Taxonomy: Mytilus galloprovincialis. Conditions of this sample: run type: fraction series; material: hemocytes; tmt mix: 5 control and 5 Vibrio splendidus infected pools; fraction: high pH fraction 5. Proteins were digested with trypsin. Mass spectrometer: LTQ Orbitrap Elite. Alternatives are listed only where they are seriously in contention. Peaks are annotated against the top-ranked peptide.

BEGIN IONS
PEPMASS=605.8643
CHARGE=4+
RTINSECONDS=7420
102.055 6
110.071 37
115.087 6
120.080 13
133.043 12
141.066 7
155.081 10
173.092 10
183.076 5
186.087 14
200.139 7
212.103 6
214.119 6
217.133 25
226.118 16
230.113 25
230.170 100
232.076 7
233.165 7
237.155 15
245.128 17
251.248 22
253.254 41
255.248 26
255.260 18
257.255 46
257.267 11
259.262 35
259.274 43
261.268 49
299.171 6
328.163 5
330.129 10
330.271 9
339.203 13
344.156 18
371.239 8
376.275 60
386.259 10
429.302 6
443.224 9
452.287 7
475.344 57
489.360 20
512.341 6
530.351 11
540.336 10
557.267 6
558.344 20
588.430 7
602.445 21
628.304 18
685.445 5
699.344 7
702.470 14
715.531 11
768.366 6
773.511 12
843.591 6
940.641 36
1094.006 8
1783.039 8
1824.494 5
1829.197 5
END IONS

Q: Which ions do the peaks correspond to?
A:
376.28: y1 +K(tmt)
489.36: y2 +I
602.45: y3 +I
715.53: y4 +I
843.59: y5 +Q
940.64: y6 +P
540.34: y12+++
558.34: b3 +EAK(tmt)
183.08: b2-H2O
102.06: a1
173.09: a2
530.35: a3
330.13: int EEA
339.20: int PQI
452.29: int PQII
110.07: immonium H
120.08: immonium F
230.17: tag ion

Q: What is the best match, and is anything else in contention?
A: EAK(tmt)PFIEEAVHPQIIIK(tmt) (0.99)